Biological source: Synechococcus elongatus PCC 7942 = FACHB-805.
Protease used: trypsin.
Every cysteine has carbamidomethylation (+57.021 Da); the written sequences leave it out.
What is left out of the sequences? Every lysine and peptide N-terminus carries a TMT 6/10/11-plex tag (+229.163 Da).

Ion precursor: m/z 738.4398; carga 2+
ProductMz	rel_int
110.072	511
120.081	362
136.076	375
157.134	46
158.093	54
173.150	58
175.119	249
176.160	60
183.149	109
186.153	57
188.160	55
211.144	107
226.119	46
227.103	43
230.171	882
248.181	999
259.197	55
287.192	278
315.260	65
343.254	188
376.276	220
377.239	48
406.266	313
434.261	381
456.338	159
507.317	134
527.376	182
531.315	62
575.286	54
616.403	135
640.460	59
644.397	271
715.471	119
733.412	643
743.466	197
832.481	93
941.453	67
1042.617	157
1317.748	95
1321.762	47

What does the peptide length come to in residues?
The peptide is 9 residues long.

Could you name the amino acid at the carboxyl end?
The residue is lysine (K).

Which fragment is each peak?
376.276 (y1), 507.317 (y2), 733.412 (y4), 832.481 (y5), 1042.617 (y7), 287.192 (b1), 434.261 (b2), 531.315 (b3), 644.397 (b4), 743.466 (b5), 259.197 (a1), 406.266 (a2), 616.403 (a4), 715.471 (a5), 120.081 (immonium F), 230.171 (tag ion)

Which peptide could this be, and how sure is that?
GFPIVPEMK 99%

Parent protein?
Uncharacterized protein (Synpcc7942_0964, Q31PM5), residues 140 to 148.

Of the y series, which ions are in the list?
y1, y2, y4, y5 and y7.

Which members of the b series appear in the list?
b1, b2, b3, b4 and b5.